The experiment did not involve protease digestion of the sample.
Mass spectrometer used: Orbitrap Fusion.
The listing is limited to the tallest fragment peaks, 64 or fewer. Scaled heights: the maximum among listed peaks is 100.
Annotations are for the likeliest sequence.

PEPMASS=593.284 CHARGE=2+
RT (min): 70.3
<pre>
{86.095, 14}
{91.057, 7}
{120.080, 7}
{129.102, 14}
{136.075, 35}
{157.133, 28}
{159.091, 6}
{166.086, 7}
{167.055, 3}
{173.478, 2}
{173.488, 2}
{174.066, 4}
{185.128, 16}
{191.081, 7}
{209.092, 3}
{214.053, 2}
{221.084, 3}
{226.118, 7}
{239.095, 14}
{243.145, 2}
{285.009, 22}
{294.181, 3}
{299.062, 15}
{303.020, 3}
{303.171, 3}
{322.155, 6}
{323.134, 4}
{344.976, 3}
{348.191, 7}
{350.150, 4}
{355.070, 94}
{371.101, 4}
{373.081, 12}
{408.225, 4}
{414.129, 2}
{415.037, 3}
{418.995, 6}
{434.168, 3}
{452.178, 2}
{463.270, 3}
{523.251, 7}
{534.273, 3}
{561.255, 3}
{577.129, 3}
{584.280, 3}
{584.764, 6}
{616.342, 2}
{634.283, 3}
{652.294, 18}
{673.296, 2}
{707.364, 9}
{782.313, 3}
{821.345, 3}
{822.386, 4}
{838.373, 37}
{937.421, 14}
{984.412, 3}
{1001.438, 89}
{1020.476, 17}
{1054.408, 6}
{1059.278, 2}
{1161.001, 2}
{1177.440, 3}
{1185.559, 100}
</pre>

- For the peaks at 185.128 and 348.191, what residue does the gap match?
  Difference 163.063, in line with tyrosine (Y) (residue mass 163.063).

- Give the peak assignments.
    86.095 imm L/I
  120.080 imm F
  136.075 imm Y
  157.133 a2
  159.091 imm W
  166.086 y1
  185.128 b2
  243.145 internal NK
  294.181 y2
  322.155 internal YW-28
  348.191 b3
  350.150 internal YW
  408.225 y3
  523.251 y4
  534.273 b4
  584.280 prec-18(2+)
  584.764 prec-17(2+)
  634.283 y5-18
  652.294 y5
  821.345 y6-17
  838.373 y6
  984.412 y7-17
  1001.438 y7
  1020.476 b8
  1185.559 prec

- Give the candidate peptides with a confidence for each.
  #1 ALYWEDNKF: 99%